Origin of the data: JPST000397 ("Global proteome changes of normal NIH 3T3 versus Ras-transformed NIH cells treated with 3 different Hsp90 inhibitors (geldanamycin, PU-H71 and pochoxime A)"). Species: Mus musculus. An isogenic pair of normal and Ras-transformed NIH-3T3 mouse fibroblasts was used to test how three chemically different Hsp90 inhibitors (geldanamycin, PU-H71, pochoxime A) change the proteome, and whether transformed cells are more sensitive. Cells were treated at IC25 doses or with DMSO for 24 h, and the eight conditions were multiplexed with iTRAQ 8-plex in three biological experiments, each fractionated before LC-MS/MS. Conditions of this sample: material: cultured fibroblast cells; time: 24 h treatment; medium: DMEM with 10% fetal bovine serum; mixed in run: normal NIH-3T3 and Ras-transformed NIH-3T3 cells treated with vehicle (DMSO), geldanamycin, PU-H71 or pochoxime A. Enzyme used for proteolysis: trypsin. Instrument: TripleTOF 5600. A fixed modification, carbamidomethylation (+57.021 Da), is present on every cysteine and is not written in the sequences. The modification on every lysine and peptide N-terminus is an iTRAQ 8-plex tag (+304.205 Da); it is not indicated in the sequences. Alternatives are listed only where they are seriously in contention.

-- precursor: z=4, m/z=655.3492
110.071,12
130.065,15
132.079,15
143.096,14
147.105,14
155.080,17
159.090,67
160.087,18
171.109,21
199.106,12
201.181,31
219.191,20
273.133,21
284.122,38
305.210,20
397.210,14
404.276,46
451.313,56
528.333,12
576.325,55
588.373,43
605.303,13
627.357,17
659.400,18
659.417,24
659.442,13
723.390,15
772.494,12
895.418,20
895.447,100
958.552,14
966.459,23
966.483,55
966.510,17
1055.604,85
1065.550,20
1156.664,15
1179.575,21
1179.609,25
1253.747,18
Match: VGDFGDAVNWPTPGEIAHK (99%)
Molecular formula: C105[13C]14H180N30[15N]2O34 | Mass error: -2.8 ppm | Intensity explained: 70% | Bonds covered: 15 of 18 | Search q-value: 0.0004 | Source protein: La-related protein 1 (Larp1, Q6ZQ58) | Location: 140-158 | Organism: Mus musculus | Neutral mass: 2617.368 Da
Peak annotations:
| m/z | ion |
|---|---|
| 895.447 | b6 |
| 1055.604 | y7 |
| 159.090 | immonium W |
| 451.313 | y1 |
| 576.325 | b3 |
| 966.483 | b7 |
| 404.276 | b1 |
| 588.373 | y2 |
| 284.122 | int. PGE |
| 1179.609 | b9 |
| 659.417 | y3 |
| 1065.550 | b8 |
| 305.210 | intact tag |
| 155.080 | int. PG |
| 627.357 | y9^2 |
| 1156.664 | y8 |
| 723.390 | b4 |
| 958.552 | y6 |
| 605.303 | int. PGEIAH |
| 110.071 | immonium H |
| 772.494 | y4 |
| 199.106 | int. PT |